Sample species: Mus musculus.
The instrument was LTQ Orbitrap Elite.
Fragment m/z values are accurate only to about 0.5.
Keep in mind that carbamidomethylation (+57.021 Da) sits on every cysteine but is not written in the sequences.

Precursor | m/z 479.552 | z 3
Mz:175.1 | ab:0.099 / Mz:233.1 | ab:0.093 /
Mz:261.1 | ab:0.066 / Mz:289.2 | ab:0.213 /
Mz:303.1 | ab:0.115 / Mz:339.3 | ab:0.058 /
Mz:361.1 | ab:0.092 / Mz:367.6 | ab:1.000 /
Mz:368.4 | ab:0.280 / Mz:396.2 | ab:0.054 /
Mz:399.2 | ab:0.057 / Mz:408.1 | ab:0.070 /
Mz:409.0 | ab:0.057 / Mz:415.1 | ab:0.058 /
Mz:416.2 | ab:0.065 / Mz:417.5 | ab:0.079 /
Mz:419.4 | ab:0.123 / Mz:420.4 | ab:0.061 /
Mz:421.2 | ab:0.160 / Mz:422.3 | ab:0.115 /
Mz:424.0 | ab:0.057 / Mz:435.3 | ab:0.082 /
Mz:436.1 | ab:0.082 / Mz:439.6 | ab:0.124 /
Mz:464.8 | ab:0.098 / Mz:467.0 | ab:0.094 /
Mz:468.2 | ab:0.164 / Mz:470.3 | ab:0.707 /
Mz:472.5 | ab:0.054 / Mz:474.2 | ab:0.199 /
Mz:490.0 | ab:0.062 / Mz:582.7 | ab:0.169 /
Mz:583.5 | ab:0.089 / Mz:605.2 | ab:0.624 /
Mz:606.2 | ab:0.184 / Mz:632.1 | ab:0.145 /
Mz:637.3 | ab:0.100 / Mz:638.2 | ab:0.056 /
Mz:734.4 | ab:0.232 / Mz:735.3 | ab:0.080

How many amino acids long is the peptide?
The peptide is 11 residues long.

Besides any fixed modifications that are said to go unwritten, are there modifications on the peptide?
Yes, the peptide is modified: phosphorylation on S4.

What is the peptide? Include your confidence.
  RQNS(+79.97)HPYLADR, confident

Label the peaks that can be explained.
175.1 (y1); 303.1 (b5-98^2); 361.1 (y3); 367.6 (y6^2); 399.2 (b3); 436.1 (y7^2); 468.2 (b4-98); 474.2 (y4); 490.0 (b8-98^2); 582.7 (b10-98^2); 605.2 (b5-98); 606.2 (b5-98 iso1); 637.3 (y5); 734.4 (y6); 735.3 (y6 iso1)

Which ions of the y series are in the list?
y1, y3, y4, y5, y6 and y7.

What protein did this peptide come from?
RNA-binding protein 7 (Rbm7, Q9CQT2), residues 200 to 210.